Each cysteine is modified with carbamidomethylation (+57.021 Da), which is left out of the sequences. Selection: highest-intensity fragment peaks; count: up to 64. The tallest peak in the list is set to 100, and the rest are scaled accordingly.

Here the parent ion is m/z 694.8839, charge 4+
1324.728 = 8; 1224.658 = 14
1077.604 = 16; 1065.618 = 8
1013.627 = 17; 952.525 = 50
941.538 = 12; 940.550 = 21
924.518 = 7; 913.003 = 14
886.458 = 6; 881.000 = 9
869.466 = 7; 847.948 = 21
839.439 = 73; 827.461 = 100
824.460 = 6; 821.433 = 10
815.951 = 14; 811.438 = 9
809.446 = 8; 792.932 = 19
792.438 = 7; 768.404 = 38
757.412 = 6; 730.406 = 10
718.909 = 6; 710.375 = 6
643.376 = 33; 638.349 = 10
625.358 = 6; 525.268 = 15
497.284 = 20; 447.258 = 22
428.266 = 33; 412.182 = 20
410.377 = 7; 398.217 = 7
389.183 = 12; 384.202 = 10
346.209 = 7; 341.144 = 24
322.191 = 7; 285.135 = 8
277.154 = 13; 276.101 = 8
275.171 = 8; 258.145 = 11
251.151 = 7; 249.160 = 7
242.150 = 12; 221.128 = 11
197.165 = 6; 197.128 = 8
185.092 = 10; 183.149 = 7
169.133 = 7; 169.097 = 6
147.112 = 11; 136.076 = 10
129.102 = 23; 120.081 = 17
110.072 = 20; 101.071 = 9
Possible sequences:
  KWLPAGDALLQM[Oxidation]IVFHLPSPVTAQK (prob. 99%)
Calculated mass: 2775.5146 Da | Order not shown by the fragments: W2-L3, P4-D7, I13-V14, P20-V21
Annotation:
ion	m/z
y8	827.461
b8	839.439
b9	952.525
b7	768.404
b3	428.266
y6	643.376
int(PAGD)	341.144
y1-H2O	129.102
y4	447.258
y15-NH3++	847.948
y9	940.550
int(PAGDA)	412.182
immonium H	110.072
int(IVFH)	497.284
immonium F	120.081
y10	1077.604
int(PAGDAL)	525.268
y16++	913.003
y11	1224.658
int(LQ)	242.150
int(LQM[Oxidation])	389.183
y1	147.112
y2-NH3	258.145
y7	730.406
b8-H2O	821.433
int(VFH)	384.202
int(PS)	185.092
immonium Q	101.071
int(QM[Oxidation])	276.101
y2	275.171
y24++	1324.728
int(FH)	285.135
b10	1065.618
int(PV)	197.128
y8-H2O	809.446
y3	346.209
y6++	322.191
y14++	792.438
int(FHL)	398.217
int(PV-CO)	169.133
int(HL)	251.151
int(PA)	169.097
y6-H2O	625.358
y13++	718.909

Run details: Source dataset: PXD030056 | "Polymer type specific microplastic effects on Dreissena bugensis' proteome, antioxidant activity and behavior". This sample is of Dreissena rostriformis bugensis origin. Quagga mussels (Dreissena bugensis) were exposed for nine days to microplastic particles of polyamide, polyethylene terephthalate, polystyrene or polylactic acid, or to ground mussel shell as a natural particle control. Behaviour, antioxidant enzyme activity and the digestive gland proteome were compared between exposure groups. Cleavage enzyme: trypsin. Which instrument? Q Exactive HF-X.